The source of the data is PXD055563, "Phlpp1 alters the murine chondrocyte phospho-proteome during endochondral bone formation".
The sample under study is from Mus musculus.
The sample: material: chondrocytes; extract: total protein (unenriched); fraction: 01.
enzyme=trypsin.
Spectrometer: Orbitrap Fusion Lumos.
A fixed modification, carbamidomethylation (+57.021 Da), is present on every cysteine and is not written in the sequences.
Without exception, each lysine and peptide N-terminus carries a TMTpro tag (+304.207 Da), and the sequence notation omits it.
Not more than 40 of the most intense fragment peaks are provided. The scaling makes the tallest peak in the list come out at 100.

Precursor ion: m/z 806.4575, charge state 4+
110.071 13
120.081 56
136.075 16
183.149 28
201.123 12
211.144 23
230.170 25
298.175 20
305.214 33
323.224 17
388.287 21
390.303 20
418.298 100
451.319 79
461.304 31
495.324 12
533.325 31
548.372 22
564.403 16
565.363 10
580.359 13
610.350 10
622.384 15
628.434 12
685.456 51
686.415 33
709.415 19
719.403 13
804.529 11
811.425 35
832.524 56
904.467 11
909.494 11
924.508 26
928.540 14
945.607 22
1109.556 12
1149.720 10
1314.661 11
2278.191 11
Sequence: IPIGFIPLGQTSSLSHTLFAESGNK
Probability correct: 0.90
Molecular formula: C135[13C]14H238N32[15N]4O42
Precursor error: +2.0 ppm
Intensity explained: 59%
Protein: Acylglycerol kinase, mitochondrial (Agk, Q9ESW4)
Residues: 147-171
Protein's organism: Mus musculus
Precursor neutral mass: 3221.801 Da
Order taken from the database: P2-I3, P7-F19, A20-E21
Identified fragments: 110.071 imm(H), 120.081 imm(F), 183.149 int. PI-CO, 201.123 int. SL, 211.144 int. PI, 305.214 whole tag, 390.303 a1, 418.298 b1, 451.319 y1, 565.363 y2, 622.384 y3, 628.434 b3, 685.456 b4, 709.415 y4, 804.529 a5, 832.524 b5, 909.494 y6, 945.607 b6, 2278.191 y19